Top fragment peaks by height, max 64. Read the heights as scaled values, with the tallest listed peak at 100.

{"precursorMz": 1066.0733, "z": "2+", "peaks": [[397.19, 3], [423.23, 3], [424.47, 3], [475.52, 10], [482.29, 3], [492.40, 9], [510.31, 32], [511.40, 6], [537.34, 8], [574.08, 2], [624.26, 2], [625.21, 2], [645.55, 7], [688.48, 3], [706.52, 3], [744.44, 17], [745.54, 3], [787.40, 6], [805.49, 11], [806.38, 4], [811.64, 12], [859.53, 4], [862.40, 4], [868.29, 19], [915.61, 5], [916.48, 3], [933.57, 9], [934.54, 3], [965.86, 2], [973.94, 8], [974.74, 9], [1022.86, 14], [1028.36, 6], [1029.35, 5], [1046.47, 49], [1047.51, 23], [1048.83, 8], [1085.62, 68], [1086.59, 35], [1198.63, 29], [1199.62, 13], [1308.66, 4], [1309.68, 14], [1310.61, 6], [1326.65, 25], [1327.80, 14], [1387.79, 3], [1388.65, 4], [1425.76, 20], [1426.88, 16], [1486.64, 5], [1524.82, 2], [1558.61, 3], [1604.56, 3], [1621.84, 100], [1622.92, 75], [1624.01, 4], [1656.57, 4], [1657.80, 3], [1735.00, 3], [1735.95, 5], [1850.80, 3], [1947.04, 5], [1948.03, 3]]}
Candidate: SPPDIPVVQIPEDVAVNVSR
How sure: very strong
Calculated monoisotopic mass: 2130.1321 Da
Cleavages seen: 13 of 19
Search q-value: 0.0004
Measured neutral mass: 2130.132 Da
Stretches of unproven order: P3-D4, P11-E12, A15-V16, N17-R20
Peak assignments:
475.52: y4
645.55: y6
744.44: y7
859.53: y8
1085.62: y10
1198.63: y11
1326.65: y12
1425.76: y13
1524.82: y14
1621.84: y15
811.64: y15 2+
1735.00: y16
868.29: y16 2+
1947.04: y18
973.94: y18 2+
1022.86: y19 2+
397.19: b4
510.31: b5
706.52: b7
805.49: b8
933.57: b9
1046.47: b10
1387.79: b13
1486.64: b14
1308.66: y12-H2O
1309.68: y12-NH3
492.40: b5-H2O
688.48: b7-H2O
787.40: b8-H2O
915.61: b9-H2O
482.29: a5
511.40: b5 isotope
745.54: y7 isotope
806.38: b8 isotope
934.54: b9 isotope
1047.51: b10 isotope
1086.59: y10 isotope
1199.62: y11 isotope
1310.61: y12-NH3 isotope
1327.80: y12 isotope
1426.88: y13 isotope
1622.92: y15 isotope
1948.03: y18 isotope

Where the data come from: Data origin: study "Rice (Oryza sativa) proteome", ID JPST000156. The sample analysed here came from Oryza sativa. Sample details: material: undifferentiated cultured cells; extract: tryptic digest. Digestion protease: trypsin. Spectra were acquired on LTQ Orbitrap. Expect fragment mass errors of up to 0.5 m/z.